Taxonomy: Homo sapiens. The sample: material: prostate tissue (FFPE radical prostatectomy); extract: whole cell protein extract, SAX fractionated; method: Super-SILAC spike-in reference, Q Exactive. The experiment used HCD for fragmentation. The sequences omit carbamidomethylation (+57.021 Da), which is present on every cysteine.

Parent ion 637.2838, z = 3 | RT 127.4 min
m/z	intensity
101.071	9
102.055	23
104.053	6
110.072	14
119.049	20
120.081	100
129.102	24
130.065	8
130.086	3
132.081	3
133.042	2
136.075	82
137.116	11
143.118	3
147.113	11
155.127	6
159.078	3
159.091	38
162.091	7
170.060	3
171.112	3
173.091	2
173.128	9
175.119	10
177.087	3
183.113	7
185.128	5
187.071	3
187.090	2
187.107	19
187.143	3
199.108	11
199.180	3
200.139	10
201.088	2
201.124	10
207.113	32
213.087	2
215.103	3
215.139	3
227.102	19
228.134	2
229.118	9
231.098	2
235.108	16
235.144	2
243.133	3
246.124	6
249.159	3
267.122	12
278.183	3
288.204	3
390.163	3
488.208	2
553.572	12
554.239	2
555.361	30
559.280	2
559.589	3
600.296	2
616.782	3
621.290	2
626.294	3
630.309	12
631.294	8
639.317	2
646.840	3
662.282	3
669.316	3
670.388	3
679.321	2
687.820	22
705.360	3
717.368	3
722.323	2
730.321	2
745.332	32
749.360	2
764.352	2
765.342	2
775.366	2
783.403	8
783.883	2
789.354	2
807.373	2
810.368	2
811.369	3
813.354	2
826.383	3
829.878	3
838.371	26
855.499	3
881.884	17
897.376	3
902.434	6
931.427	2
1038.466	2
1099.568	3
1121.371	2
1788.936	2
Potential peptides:
1. FSWDN[+0.9840]CDEGKDPAVIR	0.99
PTMs: deamidation on N5 | Precursor error: -0.9 ppm | Matched intensity: 45% | Protein's organism: Homo sapiens | Precursor neutral mass: 1908.830 Da | Stretches of unproven order: D7-E8, G9-K10, P12-V14
Matched peaks: immonium E = 102.055 | immonium F = 120.081 | immonium C(cam) = 133.042 | internal AV-CO = 143.118 | internal EG-CO = 159.078 | immonium W = 159.091 | internal AV = 171.112 | y1 = 175.119 | internal EG = 187.071 | a2 = 207.113 | internal DP = 213.087 | b2 = 235.108 | y5 2+ = 278.183 | y2 = 288.204 | y5 = 555.361 | y11-H2O 2+ = 621.290 | y11 2+ = 630.309 | y6 = 670.388 | y12 2+ = 687.820 | y13 2+ = 745.332 | y14 2+ = 838.371 | y8 = 855.499 | y15 2+ = 881.884 | y10 = 1099.568